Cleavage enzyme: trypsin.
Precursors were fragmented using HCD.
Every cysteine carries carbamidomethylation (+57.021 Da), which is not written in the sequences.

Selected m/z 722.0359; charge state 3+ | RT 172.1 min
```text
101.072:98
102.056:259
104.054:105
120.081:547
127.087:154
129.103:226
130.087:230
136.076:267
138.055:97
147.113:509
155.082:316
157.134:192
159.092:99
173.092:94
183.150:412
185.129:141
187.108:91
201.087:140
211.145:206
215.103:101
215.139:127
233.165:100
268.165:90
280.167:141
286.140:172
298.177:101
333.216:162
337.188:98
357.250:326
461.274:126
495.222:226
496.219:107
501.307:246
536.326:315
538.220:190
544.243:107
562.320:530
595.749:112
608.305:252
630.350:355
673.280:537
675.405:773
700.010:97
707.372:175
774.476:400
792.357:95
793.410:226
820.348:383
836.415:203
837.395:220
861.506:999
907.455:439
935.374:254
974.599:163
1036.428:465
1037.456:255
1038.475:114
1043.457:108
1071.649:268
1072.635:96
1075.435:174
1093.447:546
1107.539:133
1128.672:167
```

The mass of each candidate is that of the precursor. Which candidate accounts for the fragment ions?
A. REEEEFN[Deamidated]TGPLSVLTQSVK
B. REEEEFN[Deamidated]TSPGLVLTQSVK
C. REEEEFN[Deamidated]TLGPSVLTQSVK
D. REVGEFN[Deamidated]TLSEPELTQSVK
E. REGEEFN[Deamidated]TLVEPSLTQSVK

A. Matched b and y fragment ions: 18 for A, 12 for B, 13 for C, 6 for D and 5 for E.

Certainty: 99%
Peak labels:
y1	147.11
y3	333.22
y4	461.27
y5	562.32
y6	675.41
y7	774.48
y8	861.51
y9	974.60
y10	1071.65
y10²⁺	536.33
y11	1128.67
b4	544.24
b5	673.28
b6	820.35
b7	935.37
b8	1036.43
b9	1093.45
b10²⁺	595.75
y1-H2O	129.10
y1-NH3	130.09
b9-H2O	1075.44
b9-H2O²⁺	538.22
a6	792.36
GP-CO internal	127.09
GP internal	155.08
PL-CO internal	183.15
SV internal	187.11
PL internal	211.15
LT internal	215.14
GPL internal	268.17
PLS-H2O internal	280.17
PLS internal	298.18
Q immonium	101.07
E immonium	102.06
F immonium	120.08